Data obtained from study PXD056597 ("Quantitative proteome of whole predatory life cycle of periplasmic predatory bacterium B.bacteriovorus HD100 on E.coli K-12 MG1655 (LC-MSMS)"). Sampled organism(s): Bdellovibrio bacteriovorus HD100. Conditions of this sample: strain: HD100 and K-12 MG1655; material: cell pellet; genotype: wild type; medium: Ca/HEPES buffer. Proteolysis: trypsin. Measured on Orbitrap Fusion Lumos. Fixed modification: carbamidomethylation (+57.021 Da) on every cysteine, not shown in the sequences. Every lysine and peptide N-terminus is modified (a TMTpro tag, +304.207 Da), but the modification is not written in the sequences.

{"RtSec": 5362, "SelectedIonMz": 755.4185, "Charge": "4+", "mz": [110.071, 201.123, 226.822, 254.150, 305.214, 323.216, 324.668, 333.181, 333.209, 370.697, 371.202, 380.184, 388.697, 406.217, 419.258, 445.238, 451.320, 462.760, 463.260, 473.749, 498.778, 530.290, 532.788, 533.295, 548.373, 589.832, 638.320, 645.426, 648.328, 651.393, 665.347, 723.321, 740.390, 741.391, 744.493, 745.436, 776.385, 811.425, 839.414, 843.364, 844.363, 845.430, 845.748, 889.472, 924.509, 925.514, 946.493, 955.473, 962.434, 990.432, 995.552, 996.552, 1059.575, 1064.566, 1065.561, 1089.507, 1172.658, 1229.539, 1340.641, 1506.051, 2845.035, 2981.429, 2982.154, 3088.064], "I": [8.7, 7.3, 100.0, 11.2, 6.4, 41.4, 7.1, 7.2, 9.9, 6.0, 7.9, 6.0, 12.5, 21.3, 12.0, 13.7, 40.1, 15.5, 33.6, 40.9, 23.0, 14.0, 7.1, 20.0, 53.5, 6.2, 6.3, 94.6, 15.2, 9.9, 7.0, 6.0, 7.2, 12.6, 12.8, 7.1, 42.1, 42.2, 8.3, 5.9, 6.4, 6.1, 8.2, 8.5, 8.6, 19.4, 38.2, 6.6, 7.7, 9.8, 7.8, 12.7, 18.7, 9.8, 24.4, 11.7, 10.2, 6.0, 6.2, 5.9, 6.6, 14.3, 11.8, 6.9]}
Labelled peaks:
451.320	y1+
548.373	y2+
645.426	y3+
323.216	y3++
744.493	y4+
419.258	b1+
533.295	b2+
648.328	b3+
776.385	b4+
889.472	b5+
946.493	b6+
1059.575	b7+
1172.658	b8+
110.071	imm. H
305.214	whole tag
Candidate: NNDQIGLLLFSDQVEHFVPPK
Confidence: confident
Alternative assignments: nothing close
Modified residues: only the fixed ones
Chemical formula: C126[13C]14H218N30[15N]4O39
Monoisotopic mass: 3017.6472 Da
Bond coverage: 12 of 20
Taxon: Bdellovibrio bacteriovorus
Precursor neutral mass: 3017.645 Da